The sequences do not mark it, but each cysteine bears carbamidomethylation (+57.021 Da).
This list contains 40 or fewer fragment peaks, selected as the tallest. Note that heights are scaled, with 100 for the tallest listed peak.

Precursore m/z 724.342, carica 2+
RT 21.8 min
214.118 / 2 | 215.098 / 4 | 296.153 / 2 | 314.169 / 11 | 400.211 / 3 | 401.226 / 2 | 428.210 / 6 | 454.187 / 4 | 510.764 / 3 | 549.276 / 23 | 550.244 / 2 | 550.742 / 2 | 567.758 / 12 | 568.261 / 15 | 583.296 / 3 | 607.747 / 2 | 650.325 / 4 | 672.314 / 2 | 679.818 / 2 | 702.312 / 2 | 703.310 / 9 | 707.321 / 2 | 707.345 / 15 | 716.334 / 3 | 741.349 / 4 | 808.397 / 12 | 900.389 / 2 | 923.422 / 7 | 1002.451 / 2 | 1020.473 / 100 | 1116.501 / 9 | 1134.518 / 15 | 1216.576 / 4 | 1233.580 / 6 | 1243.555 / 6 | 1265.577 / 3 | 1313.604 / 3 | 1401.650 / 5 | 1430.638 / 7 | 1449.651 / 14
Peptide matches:
- DVVNPDTGTPYNR	almost certain, 99%
PTMs: none | Matched intensity: 74% | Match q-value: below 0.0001 | Source protein: Glutamine synthetase (glnA, A0A0H3C9D7) | Peptide ends: one end was not made by the enzyme | Order not shown by the fragments: D1-V2, P10-R13
Peak identities: 549.276 (y4+) | 650.325 (y5+) | 707.345 (y6+) | 808.397 (y7+) | 923.422 (y8+) | 1020.473 (y9+) | 1134.518 (y10+) | 567.758 (y10++) | 1233.580 (y11+) | 314.169 (b3+) | 428.210 (b4+) | 741.349 (b7+) | 1002.451 (y9-H2O+) | 1116.501 (y10-H2O+) | 1216.576 (y11-NH3+) | 214.118 (int(VN)) | 568.261 (y10++ 13C)

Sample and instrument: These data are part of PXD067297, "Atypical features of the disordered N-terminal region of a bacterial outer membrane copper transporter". Sample from Caulobacter vibrioides NA1000. Experimental condition: strain: NA1000; medium: PYE. Protein digestion was performed with trypsin. The instrument used was timsTOF Pro.